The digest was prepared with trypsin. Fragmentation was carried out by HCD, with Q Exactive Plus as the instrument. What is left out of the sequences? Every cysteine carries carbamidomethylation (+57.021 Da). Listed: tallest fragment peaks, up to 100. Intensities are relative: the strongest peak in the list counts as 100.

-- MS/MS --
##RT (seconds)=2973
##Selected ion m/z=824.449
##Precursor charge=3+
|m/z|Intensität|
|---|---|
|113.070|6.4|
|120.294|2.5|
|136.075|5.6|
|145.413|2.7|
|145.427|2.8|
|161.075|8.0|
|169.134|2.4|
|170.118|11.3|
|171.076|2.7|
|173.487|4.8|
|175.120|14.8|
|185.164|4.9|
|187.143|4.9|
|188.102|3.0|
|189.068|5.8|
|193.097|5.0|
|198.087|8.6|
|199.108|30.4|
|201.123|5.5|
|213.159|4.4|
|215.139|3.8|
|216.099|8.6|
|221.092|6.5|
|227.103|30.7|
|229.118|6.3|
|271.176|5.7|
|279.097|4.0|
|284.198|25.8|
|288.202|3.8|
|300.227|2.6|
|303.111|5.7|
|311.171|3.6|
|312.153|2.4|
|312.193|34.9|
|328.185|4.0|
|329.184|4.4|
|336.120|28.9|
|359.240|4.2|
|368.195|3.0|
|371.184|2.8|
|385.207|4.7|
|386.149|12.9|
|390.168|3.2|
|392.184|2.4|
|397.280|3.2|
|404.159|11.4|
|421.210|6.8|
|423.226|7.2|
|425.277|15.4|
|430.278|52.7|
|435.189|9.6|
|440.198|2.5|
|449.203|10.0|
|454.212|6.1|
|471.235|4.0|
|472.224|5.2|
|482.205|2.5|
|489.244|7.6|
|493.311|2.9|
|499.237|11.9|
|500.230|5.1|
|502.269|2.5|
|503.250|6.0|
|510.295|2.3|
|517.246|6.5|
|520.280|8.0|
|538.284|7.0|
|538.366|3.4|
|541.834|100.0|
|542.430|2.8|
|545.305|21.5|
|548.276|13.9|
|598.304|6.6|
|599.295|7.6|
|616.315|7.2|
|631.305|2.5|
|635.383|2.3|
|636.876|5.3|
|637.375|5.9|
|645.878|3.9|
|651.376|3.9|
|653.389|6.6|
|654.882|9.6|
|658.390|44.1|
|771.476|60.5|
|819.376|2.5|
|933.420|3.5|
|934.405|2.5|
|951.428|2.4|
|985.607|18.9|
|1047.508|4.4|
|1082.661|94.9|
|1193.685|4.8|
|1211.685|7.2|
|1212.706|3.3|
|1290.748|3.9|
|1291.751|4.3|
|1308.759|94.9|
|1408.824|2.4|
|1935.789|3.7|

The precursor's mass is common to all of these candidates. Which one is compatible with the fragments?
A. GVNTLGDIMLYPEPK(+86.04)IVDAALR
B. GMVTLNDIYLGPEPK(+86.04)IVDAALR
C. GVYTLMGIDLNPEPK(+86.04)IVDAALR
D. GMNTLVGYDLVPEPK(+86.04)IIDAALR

GMNTLVGYDLVPEPK(+86.04)IIDAALR, labeled D. Matching the b and y ions to the spectrum gives 5 for A, 8 for B, 6 for C and 19 for D.

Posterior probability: 90%
Explained peaks: y_1 (175.120), y_2 (288.202), y_3 (359.240), y_4 (430.278), y_5 (545.305), y_6 (658.390), y_7 (771.476), y_8 (985.607), y_8 2+ (493.311), y_9 (1082.661), y_9 2+ (541.834), y_11 (1308.759), y_11 2+ (654.882), b_2 (189.068), b_3 (303.111), b_4 (404.159), b_5 (517.246), b_6 (616.315), b_9 (951.428), y_2-NH3 (271.176), y_10-H2O (1193.685), y_11-H2O (1290.748), y_11-H2O 2+ (645.878), b_4-H2O (386.149), b_5-H2O (499.237), b_6-H2O (598.304), b_8-NH3 (819.376), b_9-H2O (933.420), b_9-NH3 (934.405), a_2 (161.075), int. LV-CO (185.164), int. TL-CO (187.143), int. NT-CO (188.102), int. GY-CO (193.097), int. NT-H2O (198.087), int. PE-CO (199.108), int. DL-CO (201.123), int. LV (213.159), int. TL (215.139), int. NT (216.099), int. GY (221.092), int. PE (227.103), int. DL (229.118), int. YD (279.097), int. PK(+86.04)-CO (284.198), int. NTL-H2O (311.171), int. PK(+86.04) (312.193), int. DLV (328.185), int. NTL (329.184), int. GYD (336.120), int. YDL (392.184), int. VPEP (423.226), int. PK(+86.04)I (425.277), int. VGYD (435.189), int. GYDL (449.203), int. PK(+86.04)II (538.366), int. PEPK(+86.04)I (651.376), int. PK(+86.04)IID (653.389), Imm-Y (136.075), y_11-H2O 13C (1291.751)